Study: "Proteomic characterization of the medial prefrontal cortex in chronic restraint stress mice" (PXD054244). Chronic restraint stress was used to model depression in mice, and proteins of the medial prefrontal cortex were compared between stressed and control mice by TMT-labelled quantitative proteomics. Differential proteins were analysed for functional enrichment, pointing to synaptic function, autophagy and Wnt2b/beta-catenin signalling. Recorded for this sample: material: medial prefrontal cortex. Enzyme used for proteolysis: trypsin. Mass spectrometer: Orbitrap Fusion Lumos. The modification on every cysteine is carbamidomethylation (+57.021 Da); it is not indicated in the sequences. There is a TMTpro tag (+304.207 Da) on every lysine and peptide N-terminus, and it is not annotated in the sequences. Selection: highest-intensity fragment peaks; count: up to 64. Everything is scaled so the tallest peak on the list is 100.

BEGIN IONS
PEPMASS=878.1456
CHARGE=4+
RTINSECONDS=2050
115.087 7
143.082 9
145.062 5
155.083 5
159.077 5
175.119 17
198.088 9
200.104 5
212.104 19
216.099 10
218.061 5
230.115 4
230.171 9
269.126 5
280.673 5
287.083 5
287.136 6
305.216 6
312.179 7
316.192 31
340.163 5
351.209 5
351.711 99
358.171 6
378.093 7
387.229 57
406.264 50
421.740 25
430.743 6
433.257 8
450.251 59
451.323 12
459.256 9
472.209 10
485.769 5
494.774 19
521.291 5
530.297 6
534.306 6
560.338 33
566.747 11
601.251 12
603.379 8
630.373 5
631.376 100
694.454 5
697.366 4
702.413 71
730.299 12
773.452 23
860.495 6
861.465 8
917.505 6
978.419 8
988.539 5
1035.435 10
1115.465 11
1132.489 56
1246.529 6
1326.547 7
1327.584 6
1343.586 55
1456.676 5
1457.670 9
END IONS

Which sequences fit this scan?
TPGAAASGAAAASEDGSCGCLPNPGTFEECHR
Est. probability: 99%

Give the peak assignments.
115.087 (int AA-CO), 143.082 (int AA), 145.062 (int SG), 155.083 (int PG), 159.077 (int AS), 175.119 (y1), 198.088 (int ASG-H2O), 200.104 (int GAA), 212.104 (int PN), 216.099 (int ASG), 218.061 (int CG), 230.115 (int AAS), 269.126 (int NPG), 287.136 (int AASG), 305.216 (intact tag), 312.179 (y2), 378.093 (int CGC), 406.264 (b1), 472.209 (y3), 560.338 (b3), 566.747 (y9^2+), 601.251 (y4), 603.379 (a4), 631.376 (b4), 702.413 (b5), 730.299 (y5), 773.452 (b6), 917.505 (b8), 978.419 (y7), 988.539 (b9), 1035.435 (y8), 1115.465 (y9-NH3), 1132.489 (y9), 1246.529 (y10), 1326.547 (y11-NH3), 1343.586 (y11), 1456.676 (y12), 1457.670 (y12 iso1)

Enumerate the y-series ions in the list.
y1, y2, y3, y4, y5, y7, y8, y9, y10, y11 and y12.

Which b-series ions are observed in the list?
b1, b3, b4, b5, b6, b8 and b9.

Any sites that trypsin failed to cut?
Count: 0.